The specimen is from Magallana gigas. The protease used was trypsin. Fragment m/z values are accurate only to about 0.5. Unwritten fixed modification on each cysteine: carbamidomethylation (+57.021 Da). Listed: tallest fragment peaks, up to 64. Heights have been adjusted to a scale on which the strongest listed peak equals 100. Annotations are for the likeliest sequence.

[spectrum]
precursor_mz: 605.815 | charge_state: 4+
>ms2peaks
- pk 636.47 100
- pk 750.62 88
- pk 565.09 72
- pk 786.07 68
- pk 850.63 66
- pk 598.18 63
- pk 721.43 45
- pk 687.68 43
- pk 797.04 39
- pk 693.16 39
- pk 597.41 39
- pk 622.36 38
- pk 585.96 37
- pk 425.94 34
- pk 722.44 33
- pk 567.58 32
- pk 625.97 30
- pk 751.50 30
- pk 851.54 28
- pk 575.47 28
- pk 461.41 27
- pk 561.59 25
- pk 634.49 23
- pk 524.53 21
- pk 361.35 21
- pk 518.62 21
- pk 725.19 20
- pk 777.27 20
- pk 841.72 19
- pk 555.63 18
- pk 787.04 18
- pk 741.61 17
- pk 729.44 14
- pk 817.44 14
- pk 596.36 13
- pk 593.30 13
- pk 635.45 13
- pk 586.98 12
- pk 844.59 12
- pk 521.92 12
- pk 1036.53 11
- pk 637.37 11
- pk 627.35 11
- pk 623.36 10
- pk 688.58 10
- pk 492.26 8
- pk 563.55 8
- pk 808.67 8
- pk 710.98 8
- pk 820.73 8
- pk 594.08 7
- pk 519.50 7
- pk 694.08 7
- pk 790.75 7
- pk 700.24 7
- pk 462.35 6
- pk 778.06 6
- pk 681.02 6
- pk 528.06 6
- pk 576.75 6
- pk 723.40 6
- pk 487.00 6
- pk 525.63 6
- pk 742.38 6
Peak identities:
729.44: y6
521.92: y9(2+) +PES
585.96: y10(2+) +K
636.47: y11(2+) +T
693.16: y12(2+) +L
750.62: y13(2+) +D
786.07: y14(2+) +A
524.53: y14(3+)
850.63: y15(2+) +E
567.58: y15(3+)
622.36: b5
721.43: b6 +V
361.35: b6(2+)
425.94: b7(2+) +E
461.41: b8(2+) +A
1036.53: b9 +D
575.47: b10(2+) +L
625.97: b11(2+) +T
741.61: y13-18(2+)
623.36: b5 isotope
Proposed peptide: HELELVEADLTKPESWEPAVK, confident
Molecular formula: C109H170N26O36; Share of listed intensity explained: 50%; Cleavages seen: 9 of 20; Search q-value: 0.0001; Observed mass: 2419.231 Da; Residues whose order the peaks leave open: H1-L5, P13-S15, W16-K21